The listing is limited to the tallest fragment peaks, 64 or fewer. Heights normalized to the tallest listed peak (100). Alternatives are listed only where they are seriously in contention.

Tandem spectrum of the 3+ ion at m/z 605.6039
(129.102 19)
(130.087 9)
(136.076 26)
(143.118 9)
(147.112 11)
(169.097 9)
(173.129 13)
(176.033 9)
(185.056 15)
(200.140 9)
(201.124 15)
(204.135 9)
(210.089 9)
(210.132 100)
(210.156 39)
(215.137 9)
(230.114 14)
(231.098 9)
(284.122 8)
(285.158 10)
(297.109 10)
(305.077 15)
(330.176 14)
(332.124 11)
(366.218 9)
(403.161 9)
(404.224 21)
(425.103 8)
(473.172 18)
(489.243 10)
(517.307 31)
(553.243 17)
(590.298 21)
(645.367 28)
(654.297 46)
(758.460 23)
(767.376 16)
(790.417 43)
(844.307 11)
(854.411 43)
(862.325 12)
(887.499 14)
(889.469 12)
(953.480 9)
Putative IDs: not identified

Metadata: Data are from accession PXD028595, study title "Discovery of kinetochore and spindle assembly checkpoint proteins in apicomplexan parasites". Organism(s): Plasmodium berghei anka. On-bead reduction (DTE), alkylation (iodoacetamide) and overnight trypsin digestion in urea/ammonium bicarbonate, C18 desalting; nanoLC (Easy nLC 1000, 25 cm C18, 90 min) on Q Exactive HF, data-dependent HCD top 20. MS used: Q Exactive HF.